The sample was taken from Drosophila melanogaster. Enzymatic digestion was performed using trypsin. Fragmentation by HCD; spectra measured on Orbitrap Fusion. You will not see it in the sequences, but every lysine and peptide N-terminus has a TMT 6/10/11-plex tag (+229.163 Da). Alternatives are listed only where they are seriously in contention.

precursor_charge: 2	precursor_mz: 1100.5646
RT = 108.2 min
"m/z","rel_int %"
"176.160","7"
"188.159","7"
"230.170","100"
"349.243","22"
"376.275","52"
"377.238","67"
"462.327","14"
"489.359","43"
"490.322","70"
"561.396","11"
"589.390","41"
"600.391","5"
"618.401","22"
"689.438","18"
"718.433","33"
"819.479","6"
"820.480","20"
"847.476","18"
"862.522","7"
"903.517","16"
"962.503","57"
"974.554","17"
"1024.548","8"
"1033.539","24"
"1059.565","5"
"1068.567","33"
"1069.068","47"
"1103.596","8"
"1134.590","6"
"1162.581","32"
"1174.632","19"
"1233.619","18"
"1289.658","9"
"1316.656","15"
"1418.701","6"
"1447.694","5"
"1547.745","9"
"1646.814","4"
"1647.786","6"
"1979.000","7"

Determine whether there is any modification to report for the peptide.
Yes. On the peptide: oxidation on M10.

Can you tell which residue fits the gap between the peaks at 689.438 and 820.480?
The gap amounts to 131.042; the matching residue is methionine (M) at residue mass 131.040.

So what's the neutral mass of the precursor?
With 1.00728 as the proton mass, (m/z − 1.00728) × 2 = 2199.115 Da.

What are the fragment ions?
376.28 (y1 +K); 489.36 (y2 +L); 618.40 (y3 +E); 689.44 (y4 +A); 820.48 (y5 +M); 377.24 (b1 +F); 490.32 (b2 +L); 589.39 (b3 +V); 718.43 (b4 +E); 847.48 (b5 +E); 962.50 (b6 +D); 1033.54 (b7 +A); 1162.58 (b8 +E); 1233.62 (b9 +A); 600.39 (y3-18); 903.52 (y6-64); 974.55 (y7-64); 1103.60 (y8-64); 1174.63 (y9-64); 1289.66 (y10-64); 1418.70 (y11-64); 1547.75 (y12-64); 1646.81 (y13-64); 1316.66 (b10-64); 1447.69 (b11-64); 1647.79 (b13-64); 349.24 (a1); 462.33 (a2); 561.40 (a3); 819.48 (a5); 1134.59 (a8); 1068.57 (parent-64^2); 230.17 (cleaved tag); 1069.07 (parent-64^2 iso1)

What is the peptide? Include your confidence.
* FLVEEDAEAM(ox)MAELK (0.98)

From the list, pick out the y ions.
y1, y2, y3, y4 and y5.

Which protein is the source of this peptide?
Troponin C, isoform 1 (TpnC41C, P47947), residues 76 to 90.

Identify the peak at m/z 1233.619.
The ion observed at m/z 1233.619 is b9. It represents the first 9 residues (FLVEEDAEA), charge 1+.